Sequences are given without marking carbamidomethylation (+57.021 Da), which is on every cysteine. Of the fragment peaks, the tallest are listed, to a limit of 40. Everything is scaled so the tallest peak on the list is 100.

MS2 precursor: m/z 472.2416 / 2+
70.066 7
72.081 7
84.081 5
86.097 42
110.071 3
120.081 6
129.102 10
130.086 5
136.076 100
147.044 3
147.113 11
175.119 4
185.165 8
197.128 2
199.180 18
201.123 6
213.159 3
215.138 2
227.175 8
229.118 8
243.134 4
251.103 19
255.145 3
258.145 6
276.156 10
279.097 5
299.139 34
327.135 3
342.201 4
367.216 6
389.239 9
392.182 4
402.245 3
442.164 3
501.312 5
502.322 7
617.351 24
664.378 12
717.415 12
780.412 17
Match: YYDILEK, almost certain, 99%
Modified residues: none; Matched intensity: 81%; Bonds covered: 6 of 6; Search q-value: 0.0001; Precursor neutral mass: 942.469 Da; Residues whose order the peaks leave open: none
Peaks accounted for:
  84.081 Imm-K-NH3
  86.097 Imm-L/I
  129.102 y1-H2O
  130.086 y1-NH3
  136.076 Imm-Y
  147.113 y1
  199.180 int. IL-CO
  201.123 int. DI-CO
  215.138 int. LE-CO
  227.175 int. IL
  229.118 int. DI
  243.134 int. LE
  251.103 int. YD-CO
  258.145 y2-H2O
  276.156 y2
  279.097 int. YD
  299.139 a2
  327.135 b2
  342.201 int. DIL
  389.239 y3
  392.182 int. YDI
  442.164 b3
  502.322 y4
  617.351 y5
  780.412 y6

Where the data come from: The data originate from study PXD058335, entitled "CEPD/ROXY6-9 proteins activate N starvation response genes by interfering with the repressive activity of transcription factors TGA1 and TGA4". Species: Arabidopsis thaliana. Experimental condition: strain: Col-0; material: root; treatment: biotin 150 µM, 1 h; extract: streptavidin pull-down of biotinylated proteins. Digestion of the proteins employed trypsin. The instrument was Q Exactive HF. Multiply charged fragments may be listed at their singly charged m/z, since the data were charge-deconvoluted.